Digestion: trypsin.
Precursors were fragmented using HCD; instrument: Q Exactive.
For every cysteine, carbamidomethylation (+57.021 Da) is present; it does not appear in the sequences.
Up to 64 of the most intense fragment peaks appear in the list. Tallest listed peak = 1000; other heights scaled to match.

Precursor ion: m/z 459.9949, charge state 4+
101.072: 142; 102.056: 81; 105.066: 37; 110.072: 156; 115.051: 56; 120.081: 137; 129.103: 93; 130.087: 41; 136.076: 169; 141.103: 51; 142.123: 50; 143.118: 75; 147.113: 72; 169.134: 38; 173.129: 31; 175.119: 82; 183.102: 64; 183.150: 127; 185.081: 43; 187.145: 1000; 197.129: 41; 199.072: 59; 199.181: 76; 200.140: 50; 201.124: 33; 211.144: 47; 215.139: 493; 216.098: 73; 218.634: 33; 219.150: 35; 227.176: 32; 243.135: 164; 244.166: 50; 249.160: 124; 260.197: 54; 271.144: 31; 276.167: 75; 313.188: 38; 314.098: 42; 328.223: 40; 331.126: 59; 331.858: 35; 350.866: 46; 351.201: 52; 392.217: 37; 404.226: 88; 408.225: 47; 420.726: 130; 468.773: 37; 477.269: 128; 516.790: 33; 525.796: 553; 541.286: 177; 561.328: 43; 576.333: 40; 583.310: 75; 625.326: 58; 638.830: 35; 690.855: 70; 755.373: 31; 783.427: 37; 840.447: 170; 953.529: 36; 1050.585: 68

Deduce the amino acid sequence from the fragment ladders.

A neutral mass of 1835.950 Da follows from the precursor at m/z 459.9949 with charge 4+.

y ladder (C-terminus first), start = water + proton (19.018):
y1 175.119: +156.101 = R
y2 276.167: +101.048 = T
y3 404.226: +128.059 = Q
y4 541.286: +137.060 = H
y(n) 783.427: +242.141 = perhaps E + L/I, or K + N (order unknown)
y(n) 840.447: +57.020 = G
y(n) 953.529: +113.082 = L/I
y(n) 1050.585: +97.056 = P
Intact peptide (MH+) less the final y ion: 786.37 = an unassigned stretch

Start at 1.007 (a proton) and follow the b series from the N-terminus:
b2 215.139: +214.132 = perhaps L/I + T (order unknown)
b3 328.223: +113.084 = L/I

From b 328.223, y 1050.585 and the neutral mass: 459.16 = an unassigned stretch

Sequence with mass gaps: <gap 214.132>L<gap 459.16>PLG<gap 242.141>HQTR. Each L may be isoleucine.

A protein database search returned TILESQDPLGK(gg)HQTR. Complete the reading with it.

TI accounts for the 214.132 gap (calc. 214.132).
ESQD accounts for the 459.16 gap (calc. 459.160).
K(gg) accounts for the 242.141 gap (calc. 242.138).
The peptide's calculated mass is 1835.949 Da.

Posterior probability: 0.99
Identified fragments: {"immonium Q": 101.072, "immonium E": 102.056, "immonium H": 110.072, "y1": 175.119, "internal PL-CO": 183.150, "a2": 187.145, "b2-H2O": 197.129, "internal IL-CO": 199.181, "internal PL": 211.144, "b2": 215.139, "internal SQ": 216.098, "internal IL": 227.176, "internal LE": 243.135, "y4²⁺": 271.144, "y2": 276.167, "b3": 328.223, "internal SQD": 331.126, "y8³⁺": 350.866, "y8³⁺+i": 351.201, "y5²⁺": 392.217, "y3": 404.226, "y6²⁺": 420.726, "y7²⁺": 477.269, "y8-H2O²⁺": 516.790, "y8²⁺": 525.796, "y4": 541.286, "y9²⁺": 583.310, "y10-NH3²⁺": 638.830, "y11²⁺": 690.855, "y12²⁺": 755.373, "y5": 783.427, "y6": 840.447, "y7": 953.529, "y8": 1050.585}